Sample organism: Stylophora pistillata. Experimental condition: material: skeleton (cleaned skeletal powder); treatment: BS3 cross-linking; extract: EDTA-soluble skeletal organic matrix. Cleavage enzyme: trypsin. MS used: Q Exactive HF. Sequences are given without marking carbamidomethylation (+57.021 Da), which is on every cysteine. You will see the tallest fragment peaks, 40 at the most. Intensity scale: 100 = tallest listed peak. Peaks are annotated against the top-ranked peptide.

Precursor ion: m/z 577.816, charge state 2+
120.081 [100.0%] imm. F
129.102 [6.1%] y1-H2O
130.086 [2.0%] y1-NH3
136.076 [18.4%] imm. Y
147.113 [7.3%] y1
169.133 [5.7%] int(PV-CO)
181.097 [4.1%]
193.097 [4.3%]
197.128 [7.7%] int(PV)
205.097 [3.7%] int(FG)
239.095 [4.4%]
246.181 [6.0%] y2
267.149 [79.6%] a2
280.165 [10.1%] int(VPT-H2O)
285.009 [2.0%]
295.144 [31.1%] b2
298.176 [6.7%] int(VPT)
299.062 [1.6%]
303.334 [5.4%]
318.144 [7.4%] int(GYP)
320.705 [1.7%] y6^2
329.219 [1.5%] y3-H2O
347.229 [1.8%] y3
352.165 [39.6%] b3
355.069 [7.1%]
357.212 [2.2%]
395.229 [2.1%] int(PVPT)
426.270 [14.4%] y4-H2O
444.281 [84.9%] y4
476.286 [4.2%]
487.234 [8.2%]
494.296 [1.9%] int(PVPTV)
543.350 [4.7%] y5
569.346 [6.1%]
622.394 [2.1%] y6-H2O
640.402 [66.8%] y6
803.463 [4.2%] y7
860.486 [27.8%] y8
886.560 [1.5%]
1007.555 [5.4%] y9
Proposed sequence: FFGYPVPTVK, near certain
PTMs: none
Intensity explained: 92%
Cleavages seen: 9 of 9
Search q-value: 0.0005
Source protein: Neural cell adhesion molecule 1 (Ncam1, A0A2B4S6H3)
Position in protein: 458-467
Protein's organism: Stylophora pistillata